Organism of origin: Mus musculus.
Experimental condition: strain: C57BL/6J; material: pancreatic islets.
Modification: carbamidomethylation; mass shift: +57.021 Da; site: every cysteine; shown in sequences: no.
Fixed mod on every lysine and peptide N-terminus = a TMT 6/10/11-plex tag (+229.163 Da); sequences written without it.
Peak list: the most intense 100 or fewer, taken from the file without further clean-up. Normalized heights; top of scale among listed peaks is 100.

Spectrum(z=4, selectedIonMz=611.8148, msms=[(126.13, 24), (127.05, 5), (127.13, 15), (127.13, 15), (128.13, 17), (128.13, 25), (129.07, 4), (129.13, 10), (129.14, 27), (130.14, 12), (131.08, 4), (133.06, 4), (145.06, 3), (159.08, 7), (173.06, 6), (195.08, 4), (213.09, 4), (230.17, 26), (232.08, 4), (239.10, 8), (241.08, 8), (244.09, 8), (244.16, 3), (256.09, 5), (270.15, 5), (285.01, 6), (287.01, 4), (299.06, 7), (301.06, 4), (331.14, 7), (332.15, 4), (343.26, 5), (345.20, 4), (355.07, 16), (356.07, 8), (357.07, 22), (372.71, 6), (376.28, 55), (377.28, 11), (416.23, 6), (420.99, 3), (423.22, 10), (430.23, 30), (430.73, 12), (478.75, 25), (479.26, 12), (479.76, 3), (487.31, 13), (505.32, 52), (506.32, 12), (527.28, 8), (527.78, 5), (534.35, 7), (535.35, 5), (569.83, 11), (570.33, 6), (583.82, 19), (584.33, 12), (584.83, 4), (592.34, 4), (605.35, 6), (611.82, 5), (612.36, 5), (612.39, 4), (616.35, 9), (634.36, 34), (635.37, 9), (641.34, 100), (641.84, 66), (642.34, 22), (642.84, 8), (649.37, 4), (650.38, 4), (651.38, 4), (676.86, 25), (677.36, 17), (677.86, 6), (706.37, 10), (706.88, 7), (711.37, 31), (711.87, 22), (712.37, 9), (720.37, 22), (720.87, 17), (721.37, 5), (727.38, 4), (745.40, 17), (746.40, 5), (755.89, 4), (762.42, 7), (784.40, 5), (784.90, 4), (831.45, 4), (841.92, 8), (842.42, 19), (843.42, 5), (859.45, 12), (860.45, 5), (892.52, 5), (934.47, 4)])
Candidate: N(deam)GTRAEPPLN(deam)ASAGDQEEK
Chance of being right: 0.99
Mods: deamidation on N1 and deamidation on N10 | Chemical formula: C96[13C]8H168N26[15N]2O39 | Precursor mass error: +2.8 ppm | Explained intensity: 82% | Backbone bonds with an ion: 14 of 18 | Observed mass: 2443.230 Da
Peak labels: 641.34 (b(10)++), 641.84 (b(10)++ isotope), 376.28 (y(1)+), 505.32 (y(2)+), 634.36 (y(3)+), 711.37 (b(12)-H2O++), 430.23 (b(6)++), 129.14 (tag reporter), 230.17 (cleaved tag), 478.75 (b(7)++), 128.13 (tag reporter), 676.86 (b(11)++), 126.13 (tag reporter), 711.87 (b(12)-H2O++ isotope), 642.34 (b(10)++ 2nd isotope), 720.37 (b(12)++), 583.82 (b(9)++), 842.42 (b(6)-NH3+), 677.36 (b(11)++ isotope), 128.13 (tag reporter), 745.40 (y(4)-NH3+), 720.87 (b(12)++ isotope), 127.13 (tag reporter), 127.13 (tag reporter), 487.31 (y(2)-H2O+), 479.26 (b(7)++ isotope), 130.14 (tag reporter), 506.32 (y(2)+ isotope), 859.45 (b(6)+), 430.73 (b(6)++ isotope), 584.33 (b(9)++ isotope), 377.28 (y(1)+ isotope), 423.22 (PPLN(deam) internal), 129.13 (tag reporter), 635.37 (y(3)+ isotope), 712.37 (b(12)-H2O++ 2nd isotope), 616.35 (y(3)-H2O+), 527.28 (b(8)++), 244.09 (DQ internal), 841.92 (b(15)++), 642.84 (b(10)++ 3rd isotope), 762.42 (y(4)+), 159.08 (GT internal), 677.86 (b(11)++ 2nd isotope), 173.06 (GD internal), 372.71 (y(4)-H2O++), 721.37 (b(12)++ 2nd isotope), 527.78 (b(8)++ isotope), 611.82 (parent++++), 746.40 (y(4)-NH3+ isotope), 843.42 (b(6)-NH3+ isotope), 860.45 (b(6)+ isotope), 784.40 (b(14)++), 934.47 (y(6)+), 345.20 (b(1)+), 831.45 (a(6)+), 755.89 (b(13)++), 129.07 (AG internal), 584.83 (b(9)++ 2nd isotope), 784.90 (b(14)++ isotope), 131.08 (GT-CO internal), 479.76 (b(7)++ 2nd isotope), 145.06 (GD-CO internal), 244.16 (y(2)-H2O++)